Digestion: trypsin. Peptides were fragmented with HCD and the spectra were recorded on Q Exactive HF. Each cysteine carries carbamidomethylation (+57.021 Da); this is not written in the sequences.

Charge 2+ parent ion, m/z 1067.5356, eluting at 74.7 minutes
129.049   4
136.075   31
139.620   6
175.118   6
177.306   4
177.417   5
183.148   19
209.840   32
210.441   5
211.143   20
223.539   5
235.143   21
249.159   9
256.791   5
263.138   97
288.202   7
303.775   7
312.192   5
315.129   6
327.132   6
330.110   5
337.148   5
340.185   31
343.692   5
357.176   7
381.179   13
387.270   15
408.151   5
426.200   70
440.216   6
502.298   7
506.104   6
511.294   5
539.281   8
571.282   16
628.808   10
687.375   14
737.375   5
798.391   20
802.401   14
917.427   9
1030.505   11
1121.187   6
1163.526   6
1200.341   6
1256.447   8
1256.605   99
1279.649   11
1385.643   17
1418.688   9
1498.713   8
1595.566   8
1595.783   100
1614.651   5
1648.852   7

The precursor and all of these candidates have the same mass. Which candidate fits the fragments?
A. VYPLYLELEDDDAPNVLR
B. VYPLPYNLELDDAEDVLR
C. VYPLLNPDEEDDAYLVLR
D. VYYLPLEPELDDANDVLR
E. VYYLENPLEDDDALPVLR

D, i.e. VYYLPLEPELDDANDVLR. Matched fragment ions of the b and y series: 8 for A, 5 for B, 4 for C, 16 for D and 8 for E.

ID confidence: 99%
Fragment ions: y1 175.12; y2 288.20; y3 387.27; y4 502.30; y6 687.38; y7 802.40; y8 917.43; y9 1030.51; y11 1256.61; y11++ 628.81; y12 1385.64; y14 1595.78; y14++ 798.39; b2 263.14; b3 426.20; b4 539.28; a2 235.14; int LP-CO 183.15; int LP 211.14; int YY 327.13; int PLE 340.19; int YYL 440.22; immonium Y 136.08